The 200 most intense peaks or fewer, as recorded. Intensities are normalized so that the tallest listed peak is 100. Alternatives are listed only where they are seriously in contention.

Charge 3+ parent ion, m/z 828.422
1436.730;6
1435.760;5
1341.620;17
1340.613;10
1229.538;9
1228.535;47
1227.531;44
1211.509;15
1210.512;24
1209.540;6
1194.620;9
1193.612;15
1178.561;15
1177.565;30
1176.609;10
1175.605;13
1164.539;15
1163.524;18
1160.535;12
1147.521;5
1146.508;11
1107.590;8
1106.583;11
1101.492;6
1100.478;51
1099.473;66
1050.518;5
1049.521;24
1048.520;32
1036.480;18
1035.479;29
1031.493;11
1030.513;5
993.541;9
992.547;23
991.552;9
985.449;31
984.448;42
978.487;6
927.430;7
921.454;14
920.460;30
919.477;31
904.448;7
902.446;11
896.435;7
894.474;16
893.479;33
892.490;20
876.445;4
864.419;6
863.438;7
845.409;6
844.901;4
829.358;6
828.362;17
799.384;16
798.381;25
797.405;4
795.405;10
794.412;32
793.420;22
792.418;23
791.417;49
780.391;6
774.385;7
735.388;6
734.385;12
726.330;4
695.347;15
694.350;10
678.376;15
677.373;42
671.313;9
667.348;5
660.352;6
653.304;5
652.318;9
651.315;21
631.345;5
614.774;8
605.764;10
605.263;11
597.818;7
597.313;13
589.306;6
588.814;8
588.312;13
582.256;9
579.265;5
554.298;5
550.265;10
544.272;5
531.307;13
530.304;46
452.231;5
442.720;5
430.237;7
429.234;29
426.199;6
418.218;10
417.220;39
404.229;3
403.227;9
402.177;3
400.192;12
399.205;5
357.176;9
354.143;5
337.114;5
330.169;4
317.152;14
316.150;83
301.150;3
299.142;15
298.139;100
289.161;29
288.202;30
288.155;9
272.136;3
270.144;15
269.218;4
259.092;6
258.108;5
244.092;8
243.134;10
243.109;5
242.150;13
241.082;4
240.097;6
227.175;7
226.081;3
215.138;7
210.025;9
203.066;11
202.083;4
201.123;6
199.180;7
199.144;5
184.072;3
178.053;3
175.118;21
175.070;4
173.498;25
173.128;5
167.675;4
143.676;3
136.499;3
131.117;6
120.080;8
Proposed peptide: LEN[Deamidated]SHLVVVNSLEEQNFLQNR
Probability correct: 0.60
Other candidates: -
Observed mass: 2482.244 Da
Peak labels: F immonium (120.080), y1+ (175.118), a2+ (215.138), b2+ (243.134), y2-NH3+ (272.136), y2+ (289.161), int. VNS (301.150), a3+ (330.169), y3-NH3+ (400.192), y3+ (417.220), y4+ (530.304), y4+ M+1 (531.307), b5+ (582.256), b11-H2O++ (588.312), b11-H2O++ M+1 (588.814), b11++ (597.313), b11++ M+1 (597.818), y5-NH3+ (660.352), a6+ (667.348), y5+ (677.373), y5+ M+1 (678.376), b6+ (695.347), y6-NH3+ (774.385), y6+ (791.417), y6+ M+1 (792.418), y6+ M+2 (793.420), b7+ (794.412), b8-NH3+ (876.445), b8+ (893.479), b8+ M+1 (894.474), y7-NH3+ (902.446), y7+ (919.477), b9+ (992.547), y8-H2O+ (1030.513), y8-NH3+ (1031.493), y8+ (1048.520), y8+ M+1 (1049.521), y8+ M+2 (1050.518), b10+ (1106.583), b10+ M+1 (1107.590), y9-NH3+ (1160.535), b11-H2O+ (1175.605), b11-H2O+ M+1 (1176.609), y9+ (1177.565), y9+ M+1 (1178.561), b11+ (1193.612), b11+ M+1 (1194.620), b13+ (1435.760)

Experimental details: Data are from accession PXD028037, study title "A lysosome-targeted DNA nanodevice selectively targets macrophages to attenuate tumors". The sample originates from Mus musculus. Digested with trypsin. Acquired on Orbitrap Fusion Lumos with HCD.